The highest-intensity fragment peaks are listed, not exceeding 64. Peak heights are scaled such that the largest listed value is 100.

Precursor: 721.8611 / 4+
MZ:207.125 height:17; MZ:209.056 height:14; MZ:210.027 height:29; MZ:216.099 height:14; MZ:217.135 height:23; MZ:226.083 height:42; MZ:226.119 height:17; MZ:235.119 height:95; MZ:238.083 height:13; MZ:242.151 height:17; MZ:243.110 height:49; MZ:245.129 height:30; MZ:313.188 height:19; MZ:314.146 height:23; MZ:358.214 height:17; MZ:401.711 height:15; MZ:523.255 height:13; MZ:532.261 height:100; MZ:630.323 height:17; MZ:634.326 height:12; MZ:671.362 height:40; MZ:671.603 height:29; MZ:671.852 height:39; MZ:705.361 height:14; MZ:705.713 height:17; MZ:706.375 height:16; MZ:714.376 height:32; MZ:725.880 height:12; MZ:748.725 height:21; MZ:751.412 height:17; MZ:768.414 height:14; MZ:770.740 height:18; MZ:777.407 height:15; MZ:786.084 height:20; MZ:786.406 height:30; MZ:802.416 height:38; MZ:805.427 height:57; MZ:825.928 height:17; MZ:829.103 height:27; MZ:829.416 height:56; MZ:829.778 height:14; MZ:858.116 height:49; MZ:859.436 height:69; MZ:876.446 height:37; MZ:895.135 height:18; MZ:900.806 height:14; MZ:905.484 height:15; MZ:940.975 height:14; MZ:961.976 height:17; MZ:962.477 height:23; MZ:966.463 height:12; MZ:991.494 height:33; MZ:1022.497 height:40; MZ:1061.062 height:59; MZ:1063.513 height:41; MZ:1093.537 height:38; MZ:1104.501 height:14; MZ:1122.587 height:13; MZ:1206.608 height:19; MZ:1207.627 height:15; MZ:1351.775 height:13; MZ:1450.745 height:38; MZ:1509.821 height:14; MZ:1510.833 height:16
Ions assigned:
| m/z | ion |
|---|---|
| 859.436 | y(8) |
| 1061.062 | y(20)++ |
| 243.110 | b(2) |
| 226.083 | b(2)-NH3 |
| 1022.497 | y(9) |
| 1093.537 | y(10) |
| 1450.745 | y(13) |
| 802.416 | y(7) |
| 314.146 | b(3) |
| 1206.608 | y(11) |
| 358.214 | int. PFL |
| 226.119 | int. GPA |
| 401.711 | y(7)++ |
| 705.361 | y(6) |
| 725.880 | y(13)++ |
| 634.326 | y(5) |
Proposed sequence: NQATDPHPTGSSLKPFLAYGPAIENMK
Confidence: fairly confident, 90%
PTMs: none
Elemental formula: C128H198N34O40S
Monoisotopic mass: 2883.4225 Da
Backbone bonds with an ion: 11 of 26
Neutral mass: 2883.415 Da
Order taken from the database: N1-Q2, T4-H7, P8-K14, P15-F16, I23-K27

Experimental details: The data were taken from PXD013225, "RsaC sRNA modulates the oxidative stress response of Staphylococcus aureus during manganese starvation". The sample derives from Staphylococcus aureus. Recorded for this sample: material: cytoplasmic proteins; method: label-free nanoLC-MS/MS. Enzymatic digestion was performed using trypsin.